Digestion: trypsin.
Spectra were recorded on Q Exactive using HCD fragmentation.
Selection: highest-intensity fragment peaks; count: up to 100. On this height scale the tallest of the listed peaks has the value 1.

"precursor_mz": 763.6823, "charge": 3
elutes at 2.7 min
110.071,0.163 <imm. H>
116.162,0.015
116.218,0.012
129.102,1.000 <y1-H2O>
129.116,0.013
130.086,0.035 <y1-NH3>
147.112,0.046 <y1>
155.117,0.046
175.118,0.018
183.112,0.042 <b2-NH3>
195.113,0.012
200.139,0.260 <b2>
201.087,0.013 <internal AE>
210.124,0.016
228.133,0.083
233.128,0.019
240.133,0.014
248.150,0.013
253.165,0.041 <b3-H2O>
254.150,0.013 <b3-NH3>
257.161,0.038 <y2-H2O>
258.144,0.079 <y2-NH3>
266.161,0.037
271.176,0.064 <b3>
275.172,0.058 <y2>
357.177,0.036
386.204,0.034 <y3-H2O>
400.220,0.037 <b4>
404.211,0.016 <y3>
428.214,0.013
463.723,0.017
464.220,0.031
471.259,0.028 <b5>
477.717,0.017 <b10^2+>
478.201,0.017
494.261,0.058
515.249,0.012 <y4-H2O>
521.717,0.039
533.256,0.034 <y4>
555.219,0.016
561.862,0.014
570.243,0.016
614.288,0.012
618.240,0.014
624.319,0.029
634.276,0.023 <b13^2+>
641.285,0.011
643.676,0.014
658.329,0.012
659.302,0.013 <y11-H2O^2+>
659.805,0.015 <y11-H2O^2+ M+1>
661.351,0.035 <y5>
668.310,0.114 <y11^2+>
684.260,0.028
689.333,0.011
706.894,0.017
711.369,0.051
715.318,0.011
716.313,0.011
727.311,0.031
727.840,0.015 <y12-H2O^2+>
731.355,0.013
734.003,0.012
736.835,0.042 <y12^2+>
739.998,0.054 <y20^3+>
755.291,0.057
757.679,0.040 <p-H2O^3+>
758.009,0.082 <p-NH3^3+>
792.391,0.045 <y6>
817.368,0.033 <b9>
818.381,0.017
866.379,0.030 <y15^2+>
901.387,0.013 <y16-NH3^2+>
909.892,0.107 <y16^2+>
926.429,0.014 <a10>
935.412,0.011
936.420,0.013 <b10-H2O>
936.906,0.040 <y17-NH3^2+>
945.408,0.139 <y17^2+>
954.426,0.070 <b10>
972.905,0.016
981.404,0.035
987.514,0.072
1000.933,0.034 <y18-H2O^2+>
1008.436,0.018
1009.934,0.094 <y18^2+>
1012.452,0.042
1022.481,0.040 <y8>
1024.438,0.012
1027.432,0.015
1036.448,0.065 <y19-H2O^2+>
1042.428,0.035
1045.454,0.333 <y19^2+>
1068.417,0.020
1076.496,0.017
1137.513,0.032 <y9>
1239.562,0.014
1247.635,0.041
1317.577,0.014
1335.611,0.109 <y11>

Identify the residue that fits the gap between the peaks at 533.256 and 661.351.
Difference 128.095, in line with lysine (K) (residue mass 128.095).

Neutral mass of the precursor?
2288.025 Da, obtained as 3 × (m/z − 1.00728).

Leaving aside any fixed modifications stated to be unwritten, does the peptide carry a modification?
No, none.

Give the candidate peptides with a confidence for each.
* AKAEASSGDHPTDTEMKEEQK	confident